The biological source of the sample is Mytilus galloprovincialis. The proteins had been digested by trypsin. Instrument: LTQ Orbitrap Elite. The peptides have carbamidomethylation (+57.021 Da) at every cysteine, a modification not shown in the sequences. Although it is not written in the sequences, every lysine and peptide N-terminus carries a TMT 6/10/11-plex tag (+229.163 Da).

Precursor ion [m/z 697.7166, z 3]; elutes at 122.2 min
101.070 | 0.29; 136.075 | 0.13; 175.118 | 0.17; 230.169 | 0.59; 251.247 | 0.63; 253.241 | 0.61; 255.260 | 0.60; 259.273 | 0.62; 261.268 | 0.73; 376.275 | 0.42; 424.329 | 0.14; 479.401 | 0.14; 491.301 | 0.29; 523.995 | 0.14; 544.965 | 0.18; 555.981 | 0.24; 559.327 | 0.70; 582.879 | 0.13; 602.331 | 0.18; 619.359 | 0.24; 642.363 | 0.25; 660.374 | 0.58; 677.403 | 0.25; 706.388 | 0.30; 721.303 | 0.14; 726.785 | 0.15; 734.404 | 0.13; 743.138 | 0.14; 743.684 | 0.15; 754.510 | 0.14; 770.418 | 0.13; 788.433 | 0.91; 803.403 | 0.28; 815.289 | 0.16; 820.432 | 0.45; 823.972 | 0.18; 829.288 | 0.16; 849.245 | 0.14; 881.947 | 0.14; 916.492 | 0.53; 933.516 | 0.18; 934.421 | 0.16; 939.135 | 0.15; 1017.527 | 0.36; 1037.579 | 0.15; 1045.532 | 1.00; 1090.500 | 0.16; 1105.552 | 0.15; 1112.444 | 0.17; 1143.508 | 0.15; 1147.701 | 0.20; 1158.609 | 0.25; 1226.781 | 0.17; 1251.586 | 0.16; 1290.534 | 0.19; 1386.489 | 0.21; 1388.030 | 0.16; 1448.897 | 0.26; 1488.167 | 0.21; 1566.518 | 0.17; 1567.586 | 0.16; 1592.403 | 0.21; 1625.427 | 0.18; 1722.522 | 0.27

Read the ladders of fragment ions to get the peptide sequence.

The 3+ precursor ion, m/z 697.7166, has neutral mass 2090.128 Da.

y series (read from the C-terminus; start 19.018, water plus a proton):
y1 376.275: +357.257 = K(+229.16)
y2 491.301: +115.026 = D
y3 619.359: +128.058 = Q
y4 706.388: +87.029 = S
y5 820.432: +114.044 = N
y6 933.516: +113.084 = L/I
From the last y ion to the intact peptide (MH+): 1157.62 = unidentified residues

Take a proton (1.007) as the start and read the b series from the N-terminus:
b(n) 559.327: +558.320 = unidentified residues
b(n) 660.374: +101.047 = T
b(n) 788.433: +128.059 = Q
b(n) 916.492: +128.059 = Q
b(n) 1045.532: +129.040 = E
b(n) 1158.609: +113.077 = L/I

The steps fix [558.320 Da]TQQELLNSQDK, where a mass stands for residues that they leave open. L stands for leucine or isoleucine, which have the same mass.

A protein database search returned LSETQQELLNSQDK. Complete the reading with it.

[TMT6plex]-LSE weighs 558.322, for the gap of 558.320.
Calculated mass 2090.126 Da; observed 2090.128 Da.

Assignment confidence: confident
Fragment matches:
- 376.28: y(1)
- 491.30: y(2)
- 619.36: y(3)
- 706.39: y(4)
- 820.43: y(5)
- 933.52: y(6)
- 559.33: b(3)
- 660.37: b(4)
- 788.43: b(5)
- 916.49: b(6)
- 1045.53: b(7)
- 1158.61: b(8)
- 602.33: y(3)-NH3
- 803.40: y(5)-NH3
- 642.36: b(4)-H2O
- 770.42: b(5)-H2O
- 101.07: imm(Q)
- 230.17: tag ion